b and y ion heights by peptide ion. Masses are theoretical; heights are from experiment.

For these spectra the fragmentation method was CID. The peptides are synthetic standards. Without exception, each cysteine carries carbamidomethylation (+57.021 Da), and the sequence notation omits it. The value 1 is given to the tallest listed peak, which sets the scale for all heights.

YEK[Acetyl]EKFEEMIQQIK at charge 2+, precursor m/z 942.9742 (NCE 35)
388.255	0.050 = y3
445.244	0.090 = y7^2
463.219	0.310 = b3
498.737	0.100 = b7^2
509.766	0.170 = y8^2
516.314	0.150 = y4
563.259	0.050 = b8^2
583.300	0.090 = y9^2
592.261	0.210 = b4
628.779	0.050 = b9^2
629.398	0.220 = y5
647.347	0.060 = y10^2
685.321	0.060 = b10^2
711.869	0.230 = y11^2
720.356	0.170 = b5
749.350	0.110 = b11^2
760.439	0.310 = y6
796.921	1.000 = y12^2
813.379	0.310 = b12^2
867.425	0.480 = b6
889.481	0.530 = y7
996.467	0.140 = b7
1018.524	0.510 = y8
1125.510	0.160 = b8
1165.592	0.900 = y9
1256.550	0.200 = b9
1293.687	0.640 = y10
1369.634	0.450 = b10
1422.730	0.340 = y11
1497.693	0.110 = b11
1625.752	0.080 = b12
1721.878	0.020 = y13